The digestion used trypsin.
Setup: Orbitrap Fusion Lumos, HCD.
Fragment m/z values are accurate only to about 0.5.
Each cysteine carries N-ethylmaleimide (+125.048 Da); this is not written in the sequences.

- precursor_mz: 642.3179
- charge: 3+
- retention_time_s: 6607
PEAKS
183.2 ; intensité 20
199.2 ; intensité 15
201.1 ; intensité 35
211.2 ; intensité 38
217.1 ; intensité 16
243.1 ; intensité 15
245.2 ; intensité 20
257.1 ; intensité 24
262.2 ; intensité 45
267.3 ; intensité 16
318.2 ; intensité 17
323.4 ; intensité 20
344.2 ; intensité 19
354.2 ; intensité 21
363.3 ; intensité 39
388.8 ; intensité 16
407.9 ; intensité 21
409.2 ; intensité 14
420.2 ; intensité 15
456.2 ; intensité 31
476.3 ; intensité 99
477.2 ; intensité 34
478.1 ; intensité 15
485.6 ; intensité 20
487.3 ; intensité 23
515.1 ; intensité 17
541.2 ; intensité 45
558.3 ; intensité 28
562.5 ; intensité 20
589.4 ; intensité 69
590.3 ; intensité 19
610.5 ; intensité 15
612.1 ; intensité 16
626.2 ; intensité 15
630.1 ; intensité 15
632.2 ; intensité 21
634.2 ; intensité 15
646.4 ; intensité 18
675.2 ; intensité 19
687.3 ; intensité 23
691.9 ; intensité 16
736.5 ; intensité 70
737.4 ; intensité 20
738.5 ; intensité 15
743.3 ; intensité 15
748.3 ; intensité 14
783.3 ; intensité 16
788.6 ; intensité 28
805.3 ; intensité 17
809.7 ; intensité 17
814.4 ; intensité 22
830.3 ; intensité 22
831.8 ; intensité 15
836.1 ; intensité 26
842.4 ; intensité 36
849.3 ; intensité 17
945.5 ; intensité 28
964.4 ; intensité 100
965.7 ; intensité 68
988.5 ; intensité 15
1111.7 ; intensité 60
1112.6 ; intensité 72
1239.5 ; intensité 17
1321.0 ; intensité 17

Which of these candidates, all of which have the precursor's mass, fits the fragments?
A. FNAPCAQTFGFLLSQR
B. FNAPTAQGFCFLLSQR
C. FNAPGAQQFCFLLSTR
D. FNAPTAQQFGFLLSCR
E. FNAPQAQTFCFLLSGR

The answer is FNAPGAQQFCFLLSTR, option C. How many b and y ions does each candidate match? 3 for A, 2 for B, 12 for C, 3 for D and 4 for E.

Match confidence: 99%
Explained peaks: 363.3 [y3]; 476.3 [y4]; 589.4 [y5]; 736.5 [y6]; 964.4 [y7]; 1111.7 [y8]; 748.3 [y12(2+)]; 262.2 [b2]; 487.3 [b5]; 558.3 [b6]; 814.4 [b8]; 407.9 [b8(2+)]; 245.2 [b2-NH3]; 477.2 [y4 13C]; 590.3 [y5 13C]; 737.4 [y6 13C]